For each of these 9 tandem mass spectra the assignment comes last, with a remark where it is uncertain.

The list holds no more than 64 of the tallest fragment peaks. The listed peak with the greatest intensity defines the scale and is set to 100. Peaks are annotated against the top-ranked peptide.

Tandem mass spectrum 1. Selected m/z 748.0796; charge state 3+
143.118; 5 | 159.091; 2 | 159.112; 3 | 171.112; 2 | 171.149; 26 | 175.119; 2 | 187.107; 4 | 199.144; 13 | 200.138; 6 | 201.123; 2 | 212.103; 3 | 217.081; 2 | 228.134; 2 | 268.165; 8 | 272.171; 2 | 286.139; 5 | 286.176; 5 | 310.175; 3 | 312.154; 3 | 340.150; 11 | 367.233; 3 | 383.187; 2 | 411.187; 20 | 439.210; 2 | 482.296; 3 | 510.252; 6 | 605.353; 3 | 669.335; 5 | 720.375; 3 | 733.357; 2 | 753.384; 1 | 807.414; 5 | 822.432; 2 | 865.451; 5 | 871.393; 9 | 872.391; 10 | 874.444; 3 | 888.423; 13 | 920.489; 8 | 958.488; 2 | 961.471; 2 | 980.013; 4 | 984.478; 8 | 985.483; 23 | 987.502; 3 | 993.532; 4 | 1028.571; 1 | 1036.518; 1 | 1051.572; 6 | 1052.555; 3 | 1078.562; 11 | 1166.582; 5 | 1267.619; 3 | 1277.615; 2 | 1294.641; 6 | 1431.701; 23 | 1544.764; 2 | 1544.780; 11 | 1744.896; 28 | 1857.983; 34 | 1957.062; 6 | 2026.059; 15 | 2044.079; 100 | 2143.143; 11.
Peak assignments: 159.091 (immonium W) | 159.112 (VS-CO internal) | 171.149 (a(2)) | 187.107 (VS internal) | 199.144 (b(2)) | 200.138 (GK(+14.02) internal) | 201.123 (TV internal) | 228.134 (LN internal) | 268.165 (b(3)-H2O) | 286.176 (b(3)) | 310.175 (y(2)) | 367.233 (b(4)-H2O) | 822.432 (y(13)²⁺) | 920.489 (y(15)-H2O²⁺) | 1166.582 (y(9)) | 1277.615 (y(10)-NH3) | 1294.641 (y(10)) | 1431.701 (y(11)) | 1544.780 (y(12)) | 1744.896 (y(14)) | 1857.983 (y(15)) | 1957.062 (y(16)) | 2026.059 (y(17)-H2O) | 2044.079 (y(17)) | 2143.143 (y(18))
Peptide candidates:
#1 VVSVLTVLHQDWLNGK(+14.02)EYK, probability 75%

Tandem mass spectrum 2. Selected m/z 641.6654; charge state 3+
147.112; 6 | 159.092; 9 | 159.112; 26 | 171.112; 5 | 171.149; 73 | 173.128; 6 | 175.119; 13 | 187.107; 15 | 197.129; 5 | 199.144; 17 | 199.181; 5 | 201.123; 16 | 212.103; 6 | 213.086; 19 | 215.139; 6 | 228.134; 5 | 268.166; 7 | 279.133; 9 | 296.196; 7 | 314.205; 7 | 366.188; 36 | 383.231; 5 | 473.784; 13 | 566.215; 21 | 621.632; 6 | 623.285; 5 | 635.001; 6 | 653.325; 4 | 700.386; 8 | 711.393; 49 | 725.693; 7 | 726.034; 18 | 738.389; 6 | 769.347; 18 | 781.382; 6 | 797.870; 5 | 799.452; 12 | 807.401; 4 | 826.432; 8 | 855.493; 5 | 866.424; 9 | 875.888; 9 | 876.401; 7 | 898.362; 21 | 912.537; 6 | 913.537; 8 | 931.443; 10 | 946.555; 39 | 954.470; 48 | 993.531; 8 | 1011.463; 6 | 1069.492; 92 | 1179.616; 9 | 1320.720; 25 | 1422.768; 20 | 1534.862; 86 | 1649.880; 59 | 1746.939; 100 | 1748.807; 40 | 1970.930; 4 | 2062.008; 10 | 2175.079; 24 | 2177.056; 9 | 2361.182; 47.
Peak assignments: -
Peptide candidates: no peptide assigned

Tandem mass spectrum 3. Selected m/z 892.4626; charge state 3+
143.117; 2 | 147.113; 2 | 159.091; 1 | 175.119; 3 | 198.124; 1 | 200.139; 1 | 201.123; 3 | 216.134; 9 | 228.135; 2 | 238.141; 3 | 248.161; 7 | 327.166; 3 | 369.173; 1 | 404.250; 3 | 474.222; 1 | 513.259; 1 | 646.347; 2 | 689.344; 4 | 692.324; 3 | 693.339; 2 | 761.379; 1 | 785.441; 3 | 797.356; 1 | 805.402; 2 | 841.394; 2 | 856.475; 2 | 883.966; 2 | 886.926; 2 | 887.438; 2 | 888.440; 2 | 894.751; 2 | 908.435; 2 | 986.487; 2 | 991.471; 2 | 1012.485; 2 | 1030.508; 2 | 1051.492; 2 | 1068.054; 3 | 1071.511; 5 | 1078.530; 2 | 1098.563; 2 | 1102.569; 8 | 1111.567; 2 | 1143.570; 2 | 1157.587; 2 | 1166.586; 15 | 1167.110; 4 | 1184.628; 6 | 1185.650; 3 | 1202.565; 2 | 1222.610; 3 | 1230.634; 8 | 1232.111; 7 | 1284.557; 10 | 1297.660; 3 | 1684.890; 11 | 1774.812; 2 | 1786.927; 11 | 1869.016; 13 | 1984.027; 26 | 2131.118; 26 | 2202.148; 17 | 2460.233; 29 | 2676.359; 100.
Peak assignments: 147.113 (y(1)) | 198.124 (b(2)-H2O) | 200.139 (GK(+14.02) internal) | 201.123 (VT internal) | 216.134 (b(2)) | 228.135 (VAG internal) | 248.161 (y(2)) | 327.166 (b(3)-H2O) | 404.250 (y(4)) | 474.222 (b(4)) | 692.324 (b(6)) | 785.441 (y(8)) | 991.471 (b(9)) | 1078.530 (b(20)-NH3²⁺) | 1157.587 (y(22)-NH3²⁺) | 1230.634 (y(23)²⁺) | 1684.890 (y(16)) | 1869.016 (y(18)) | 1984.027 (y(19)) | 2131.118 (y(20)) | 2202.148 (y(21)) | 2460.233 (y(23))
Peptide candidates:
#1 SKEEAFDAIC(+57.02)QLVAGK(+14.02)EPANVGVTK, probability 30%
#2 SKEEAFDAIC(+57.02)QLVAGKE(+14.02)PANVGVTK, probability 10%

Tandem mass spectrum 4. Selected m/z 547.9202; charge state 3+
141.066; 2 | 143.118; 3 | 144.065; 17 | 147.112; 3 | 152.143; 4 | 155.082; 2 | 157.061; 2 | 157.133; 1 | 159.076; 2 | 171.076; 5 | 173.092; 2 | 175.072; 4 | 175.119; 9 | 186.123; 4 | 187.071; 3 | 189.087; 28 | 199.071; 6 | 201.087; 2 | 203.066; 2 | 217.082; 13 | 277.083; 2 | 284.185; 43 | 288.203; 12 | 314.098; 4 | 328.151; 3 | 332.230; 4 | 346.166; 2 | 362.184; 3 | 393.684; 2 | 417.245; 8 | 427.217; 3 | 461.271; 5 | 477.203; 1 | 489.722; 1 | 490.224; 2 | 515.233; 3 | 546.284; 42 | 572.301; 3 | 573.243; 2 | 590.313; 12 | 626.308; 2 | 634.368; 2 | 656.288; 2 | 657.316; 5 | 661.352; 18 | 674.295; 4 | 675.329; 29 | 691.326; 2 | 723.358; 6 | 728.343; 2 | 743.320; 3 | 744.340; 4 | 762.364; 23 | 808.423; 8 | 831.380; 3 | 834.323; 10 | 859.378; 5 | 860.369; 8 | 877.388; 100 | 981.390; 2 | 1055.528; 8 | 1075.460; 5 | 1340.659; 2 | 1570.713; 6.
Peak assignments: 147.112 (y(1)) | 159.076 (a(2)) | 187.071 (b(2)) | 332.230 (y(3)) | 461.271 (y(4)) | 572.301 (y(5)-H2O) | 573.243 (b(5)) | 590.313 (y(5)) | 656.288 (b(6)-H2O) | 661.352 (y(6)) | 674.295 (b(6)) | 728.343 (y(12)²⁺) | 808.423 (y(7)) | 834.323 (b(7)) | 981.390 (b(8)) | 1340.659 (y(11)) | 1570.713 (y(13))
Peptide candidates:
#1 ADDK(+14.02)ETC(+57.02)FAEEGKK, probability 65%
#2 ADDKE(+14.02)TC(+57.02)FAEEGKK, probability 15%
#3 ADD(+14.02)KETC(+57.02)FAEEGKK, probability 5%
Organism: Homo sapiens

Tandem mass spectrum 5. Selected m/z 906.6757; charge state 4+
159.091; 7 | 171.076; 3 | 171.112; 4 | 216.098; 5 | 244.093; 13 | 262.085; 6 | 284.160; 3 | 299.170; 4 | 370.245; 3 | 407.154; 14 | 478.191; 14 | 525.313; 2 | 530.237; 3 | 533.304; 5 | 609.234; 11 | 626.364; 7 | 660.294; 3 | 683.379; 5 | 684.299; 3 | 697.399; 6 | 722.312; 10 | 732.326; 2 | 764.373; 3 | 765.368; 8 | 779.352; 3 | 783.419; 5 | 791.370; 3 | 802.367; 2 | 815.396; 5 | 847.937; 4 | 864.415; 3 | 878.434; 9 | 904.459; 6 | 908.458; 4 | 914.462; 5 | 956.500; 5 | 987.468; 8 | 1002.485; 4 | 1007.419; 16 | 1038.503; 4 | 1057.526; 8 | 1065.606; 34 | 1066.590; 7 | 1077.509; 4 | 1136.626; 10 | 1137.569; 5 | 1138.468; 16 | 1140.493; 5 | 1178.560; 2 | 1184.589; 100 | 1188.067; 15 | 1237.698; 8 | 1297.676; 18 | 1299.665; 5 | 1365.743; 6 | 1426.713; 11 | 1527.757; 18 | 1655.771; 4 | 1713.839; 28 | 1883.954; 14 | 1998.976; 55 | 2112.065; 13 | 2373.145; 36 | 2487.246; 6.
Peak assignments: 159.091 (immonium W) | 171.112 (IG internal) | 216.098 (a(2)) | 244.093 (b(2)) | 262.085 (TC(+57.02) internal) | 370.245 (y(3)-H2O) | 407.154 (b(3)) | 478.191 (b(4)) | 525.313 (y(4)) | 609.234 (b(5)) | 626.364 (y(5)) | 697.399 (y(6)) | 722.312 (b(6)) | 764.373 (y(13)²⁺) | 779.352 (b(7)) | 956.500 (y(8)) | 1007.419 (b(9)) | 1138.468 (b(10)) | 1178.560 (y(20)-NH3²⁺) | 1184.589 (y(10)) | 1297.676 (y(11)) | 1426.713 (y(12)) | 1527.757 (y(13)) | 1713.839 (y(14)) | 1883.954 (y(16)) | 1998.976 (y(17)) | 2112.065 (y(18)) | 2373.145 (y(20))
Peptide candidates:
#1 NEYAMIGNNMITC(+57.02)IN(+0.98)GIWTELPMC(+57.02)VATHQLK, probability 90%
Cleavages seen: 21 of 30
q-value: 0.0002
Organism: Homo sapiens
Order taken from the database: N1-E2, T12-C13, G16-I17, P22-M23, C24-V25, H28-K31

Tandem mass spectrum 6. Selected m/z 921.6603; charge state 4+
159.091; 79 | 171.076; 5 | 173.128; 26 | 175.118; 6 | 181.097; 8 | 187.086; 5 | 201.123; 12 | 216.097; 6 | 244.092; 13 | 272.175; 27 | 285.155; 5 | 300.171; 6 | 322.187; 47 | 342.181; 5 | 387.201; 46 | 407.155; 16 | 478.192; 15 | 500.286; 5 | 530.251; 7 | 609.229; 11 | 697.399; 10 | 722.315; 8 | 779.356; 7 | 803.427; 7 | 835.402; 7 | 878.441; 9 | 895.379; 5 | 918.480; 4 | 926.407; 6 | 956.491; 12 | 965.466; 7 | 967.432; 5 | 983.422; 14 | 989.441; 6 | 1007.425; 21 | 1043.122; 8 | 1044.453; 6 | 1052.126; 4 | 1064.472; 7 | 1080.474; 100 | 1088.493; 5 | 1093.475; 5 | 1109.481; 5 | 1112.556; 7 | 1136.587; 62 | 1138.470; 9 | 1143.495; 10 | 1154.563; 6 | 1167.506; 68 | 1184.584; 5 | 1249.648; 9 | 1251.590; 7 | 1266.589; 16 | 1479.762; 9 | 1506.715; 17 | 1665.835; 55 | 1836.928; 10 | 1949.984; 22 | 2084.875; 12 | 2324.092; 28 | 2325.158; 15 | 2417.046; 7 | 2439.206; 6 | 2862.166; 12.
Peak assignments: 159.091 (immonium W) | 173.128 (a(2)) | 175.118 (y(1)) | 201.123 (b(2)) | 272.175 (LW-CO internal) | 300.171 (LW internal) | 322.187 (y(2)) | 387.201 (b(3)) | 500.286 (b(4)) | 926.407 (y(7)) | 983.422 (y(8)) | 1080.474 (y(9)) | 1167.506 (y(10))
Peptide candidates:
#1 SLWIGYSFLMHTGAGDQGGGQALMSPGSC(+57.02)LEDFR plus a potassium ion in place of a proton (+37.956 Da), site not determined, probability 40%

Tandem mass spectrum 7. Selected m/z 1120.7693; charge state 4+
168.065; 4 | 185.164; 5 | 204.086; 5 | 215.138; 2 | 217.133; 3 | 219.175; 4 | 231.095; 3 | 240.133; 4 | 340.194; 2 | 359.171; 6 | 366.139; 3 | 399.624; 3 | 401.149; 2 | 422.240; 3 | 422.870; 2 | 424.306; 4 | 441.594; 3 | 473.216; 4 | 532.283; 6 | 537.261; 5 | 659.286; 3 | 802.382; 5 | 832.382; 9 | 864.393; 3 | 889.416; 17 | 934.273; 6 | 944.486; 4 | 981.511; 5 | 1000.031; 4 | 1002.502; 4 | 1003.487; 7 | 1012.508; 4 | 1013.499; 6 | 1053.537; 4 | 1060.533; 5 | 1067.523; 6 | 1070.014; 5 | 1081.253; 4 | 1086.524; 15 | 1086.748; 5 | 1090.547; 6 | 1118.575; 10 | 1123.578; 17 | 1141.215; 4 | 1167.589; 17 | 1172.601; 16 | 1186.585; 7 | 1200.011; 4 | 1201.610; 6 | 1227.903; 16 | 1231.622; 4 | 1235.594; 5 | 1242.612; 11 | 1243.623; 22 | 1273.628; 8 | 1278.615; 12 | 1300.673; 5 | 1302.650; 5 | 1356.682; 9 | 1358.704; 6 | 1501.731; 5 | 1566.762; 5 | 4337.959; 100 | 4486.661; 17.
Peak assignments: 240.133 (b(3)) | 359.171 (PFN internal) | 422.240 (y(3)) | 473.216 (PFNN internal) | 537.261 (y(4)) | 802.382 (y(6)) | 889.416 (y(7)) | 1002.502 (y(8)) | 1003.487 (y(17)-H2O²⁺) | 1012.508 (y(17)²⁺) | 1053.537 (y(18)-NH3²⁺) | 1118.575 (y(19)²⁺) | 1172.601 (y(10)) | 4337.959 (y(36))
Peptide candidates:
#1 AAPFNNWM(+15.99)ESAMEDLQDMFIVHTIEEIEGLISAH(+57.02)DQFK, probability 15%
#2 AAPFNNWMESAM(+15.99)EDLQDMFIVHTIEEIEGLISAH(+57.02)DQFK, probability 10%
#3 AAPFNNWMESAMEDLQDM(+15.99)FIVHTIEEIEGLISAH(+57.02)DQFK, probability 10%

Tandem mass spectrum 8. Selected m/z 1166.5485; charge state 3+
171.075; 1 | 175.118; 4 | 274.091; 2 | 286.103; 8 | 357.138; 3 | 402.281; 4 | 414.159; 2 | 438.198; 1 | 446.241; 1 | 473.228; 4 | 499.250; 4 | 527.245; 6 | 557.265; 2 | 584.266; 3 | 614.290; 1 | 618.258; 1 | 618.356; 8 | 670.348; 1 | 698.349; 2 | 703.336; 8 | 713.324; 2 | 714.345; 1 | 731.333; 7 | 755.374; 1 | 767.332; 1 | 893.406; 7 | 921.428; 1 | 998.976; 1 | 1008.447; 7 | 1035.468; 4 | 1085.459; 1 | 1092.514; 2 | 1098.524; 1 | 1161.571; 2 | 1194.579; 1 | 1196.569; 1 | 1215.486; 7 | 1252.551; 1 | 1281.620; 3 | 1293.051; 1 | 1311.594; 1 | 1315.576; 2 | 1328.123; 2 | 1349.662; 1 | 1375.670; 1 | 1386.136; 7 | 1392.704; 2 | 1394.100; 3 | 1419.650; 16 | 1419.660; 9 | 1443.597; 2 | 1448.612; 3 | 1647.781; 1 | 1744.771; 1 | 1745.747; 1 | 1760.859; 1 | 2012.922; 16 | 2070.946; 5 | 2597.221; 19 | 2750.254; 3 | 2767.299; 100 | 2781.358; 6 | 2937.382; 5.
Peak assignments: 171.075 (P(+15.99)G internal) | 175.118 (y(1)) | 286.103 (P(+15.99)GD internal) | 357.138 (P(+15.99)GDA internal) | 402.281 (y(3)) | 414.159 (P(+15.99)GDAG internal) | 438.198 (y(7)-H2O²⁺) | 527.245 (P(+15.99)GQID internal) | 618.258 (b(7)) | 618.356 (y(5)) | 703.336 (a(8)) | 713.324 (b(8)-H2O) | 731.333 (b(8)) | 893.406 (y(7)) | 1008.447 (y(8)) | 1035.468 (y(20)²⁺) | 1315.576 (b(14)) | 1419.650 (y(12)) | 2012.922 (y(19)) | 2597.221 (y(25)) | 2750.254 (y(27)-NH3) | 2767.299 (y(27)) | 2937.382 (y(29))
Peptide candidates:
#1 GFP(+15.99)GDAGLP(+15.99)GPP(+15.99)GFLGPP(+15.99)GPAGTP(+15.99)GQIDC(+57.02)DTDVKR, probability 30%

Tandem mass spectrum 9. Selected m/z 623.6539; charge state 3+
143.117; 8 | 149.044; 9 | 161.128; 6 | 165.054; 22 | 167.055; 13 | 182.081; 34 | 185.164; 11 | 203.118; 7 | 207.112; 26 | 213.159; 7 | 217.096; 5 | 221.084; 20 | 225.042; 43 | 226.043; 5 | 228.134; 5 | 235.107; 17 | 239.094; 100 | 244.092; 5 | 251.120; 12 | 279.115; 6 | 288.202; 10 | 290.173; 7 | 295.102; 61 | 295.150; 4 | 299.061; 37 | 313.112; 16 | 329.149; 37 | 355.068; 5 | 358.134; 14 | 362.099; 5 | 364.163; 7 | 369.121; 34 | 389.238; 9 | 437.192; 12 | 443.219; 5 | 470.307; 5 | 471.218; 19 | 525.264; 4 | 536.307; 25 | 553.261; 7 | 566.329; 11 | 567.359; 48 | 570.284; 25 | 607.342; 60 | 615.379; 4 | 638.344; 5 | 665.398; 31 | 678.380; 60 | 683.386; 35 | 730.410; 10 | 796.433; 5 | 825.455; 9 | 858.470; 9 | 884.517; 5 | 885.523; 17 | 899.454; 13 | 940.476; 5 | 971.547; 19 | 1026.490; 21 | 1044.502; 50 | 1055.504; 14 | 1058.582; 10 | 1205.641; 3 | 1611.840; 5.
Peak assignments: 143.117 (y(1)-H2O) | 161.128 (y(1)) | 290.173 (y(2)) | 362.099 (MDD internal) | 389.238 (y(3)) | 536.307 (y(4)) | 566.329 (b(5)-H2O) | 607.342 (y(5)) | 665.398 (b(6)-H2O) | 678.380 (y(6)) | 796.433 (b(7)-H2O) | 825.455 (y(7)) | 940.476 (y(8)) | 1026.490 (b(9)-H2O) | 1044.502 (b(9)) | 1055.504 (y(9)) | 1611.840 (y(14))
Peptide candidates:
#1 EQLK(+14.02)AVMDDFAAFVEK(+14.02), probability 75%
#2 E(+14.02)QLKAVMDDFAAFVEK(+14.02), probability 15%
Organism: Homo sapiens

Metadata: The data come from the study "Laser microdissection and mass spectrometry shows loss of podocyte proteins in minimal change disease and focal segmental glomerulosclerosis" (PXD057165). Species: Homo sapiens. Observational proteomic study comparing podocyte proteins in laser-microdissected glomeruli from kidney biopsies of adults with minimal change disease and primary focal segmental glomerulosclerosis against membranous nephropathy (proteinuric control) and time-zero kidney transplant biopsies (nonproteinuric control). Each case was processed and analysed separately by label-free LC-MS/MS. Digest: trypsin. Spectra were acquired on Q Exactive.